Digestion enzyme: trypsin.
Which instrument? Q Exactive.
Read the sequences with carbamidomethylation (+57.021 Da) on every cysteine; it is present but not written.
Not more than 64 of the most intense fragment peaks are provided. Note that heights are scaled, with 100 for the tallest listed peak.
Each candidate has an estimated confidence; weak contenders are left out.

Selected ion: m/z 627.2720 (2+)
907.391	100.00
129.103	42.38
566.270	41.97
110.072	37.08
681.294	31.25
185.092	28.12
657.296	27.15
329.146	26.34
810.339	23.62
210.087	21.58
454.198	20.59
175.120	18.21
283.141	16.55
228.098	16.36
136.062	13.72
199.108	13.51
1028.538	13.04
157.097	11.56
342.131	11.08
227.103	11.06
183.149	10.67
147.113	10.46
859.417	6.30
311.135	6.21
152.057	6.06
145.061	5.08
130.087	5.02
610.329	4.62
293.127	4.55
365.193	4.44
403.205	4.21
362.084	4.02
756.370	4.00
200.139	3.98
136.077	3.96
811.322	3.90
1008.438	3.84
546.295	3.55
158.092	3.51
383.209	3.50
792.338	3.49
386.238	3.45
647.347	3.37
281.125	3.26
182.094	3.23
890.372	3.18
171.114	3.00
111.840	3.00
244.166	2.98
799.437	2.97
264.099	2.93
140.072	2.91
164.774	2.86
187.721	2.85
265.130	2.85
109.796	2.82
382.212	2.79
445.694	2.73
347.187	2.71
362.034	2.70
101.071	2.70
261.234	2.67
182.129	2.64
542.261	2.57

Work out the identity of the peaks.
907.39 y8, 566.27 y5, 681.29 y6, 329.15 b4-H2O, 810.34 y7, 454.20 y8++, 175.12 y1, 228.10 b3-H2O, 199.11 internal TP, 342.13 internal PED, 227.10 internal PE, 145.06 b2, 403.21 y4, 136.08 imm Y, 1008.44 y9, 158.09 y1-NH3, 890.37 y8-NH3, 171.11 internal TP-CO

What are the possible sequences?
- GSTTPEDYNGGR: 0.99

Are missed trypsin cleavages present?
None.

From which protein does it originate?
Protein disulfide-isomerase erp38 (erp38, Q92249), residues 226 to 237.